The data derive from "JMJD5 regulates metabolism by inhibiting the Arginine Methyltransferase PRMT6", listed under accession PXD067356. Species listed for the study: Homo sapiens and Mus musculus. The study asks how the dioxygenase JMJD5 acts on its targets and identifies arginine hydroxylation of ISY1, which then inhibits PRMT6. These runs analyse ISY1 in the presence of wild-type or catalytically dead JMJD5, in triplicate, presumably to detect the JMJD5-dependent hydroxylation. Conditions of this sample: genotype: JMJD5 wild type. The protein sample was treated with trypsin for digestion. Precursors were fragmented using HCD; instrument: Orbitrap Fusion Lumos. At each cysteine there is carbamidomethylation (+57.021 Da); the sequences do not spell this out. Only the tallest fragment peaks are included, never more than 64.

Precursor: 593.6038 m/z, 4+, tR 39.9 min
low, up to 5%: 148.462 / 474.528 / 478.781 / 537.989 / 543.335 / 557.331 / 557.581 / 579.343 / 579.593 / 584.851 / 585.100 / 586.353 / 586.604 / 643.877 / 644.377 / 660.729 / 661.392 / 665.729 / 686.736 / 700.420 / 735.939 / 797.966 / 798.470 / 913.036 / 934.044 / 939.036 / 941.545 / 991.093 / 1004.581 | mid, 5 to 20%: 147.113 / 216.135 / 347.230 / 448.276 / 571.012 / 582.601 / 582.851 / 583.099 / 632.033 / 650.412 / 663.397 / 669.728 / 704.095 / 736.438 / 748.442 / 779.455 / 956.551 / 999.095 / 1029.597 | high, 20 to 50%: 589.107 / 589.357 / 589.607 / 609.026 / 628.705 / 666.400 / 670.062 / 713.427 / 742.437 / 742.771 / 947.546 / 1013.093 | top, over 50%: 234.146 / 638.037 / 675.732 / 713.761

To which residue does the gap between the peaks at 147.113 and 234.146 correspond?
The gap amounts to 87.033; the matching residue is serine (S) at residue mass 87.032.

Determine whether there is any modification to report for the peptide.
Modifications to report: none.

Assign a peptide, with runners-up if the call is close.
ARIRGLFSAITRPTAVNSLISK 0.99

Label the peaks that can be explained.
- 147.113: y1+
- 234.146: y2+
- 347.230: y3+
- 661.392: y6+
- 1029.597: y10+
- 643.877: y12++
- 700.420: y13++
- 735.939: y14++
- 779.455: y15++
- 543.335: b10++
- 448.276: b12+++
- 537.989: b15+++
- 571.012: b16+++
- 913.036: b17++
- 609.026: b17+++
- 956.551: b18++
- 638.037: b18+++
- 1013.093: b19++
- 675.732: b19+++
- 713.427: b20+++
- 742.437: b21+++
- 216.135: y2-H2O+
- 650.412: b6-NH3+
- 584.851: b11-H2O++
- 663.397: b12-NH3++
- 797.966: b15-NH3++
- 947.546: b18-H2O++
- 1004.581: b19-NH3++
- 589.107: p-H2O++++
- 589.357: p-H2O++++ isotope
- 589.607: p-H2O++++ 2nd isotope
- 644.377: y12++ isotope
- 713.761: b20+++ isotope
- 736.438: y14++ isotope
- 742.771: b21+++ isotope
- 798.470: b15-NH3++ isotope

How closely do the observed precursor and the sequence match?
Calc. m/z 593.6038, error +0.1 ppm.

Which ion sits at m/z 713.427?
What appears at m/z 713.427 is b20+++, namely the first 20 residues (ARIRGLFSAITRPTAVNSLI), charge 3+.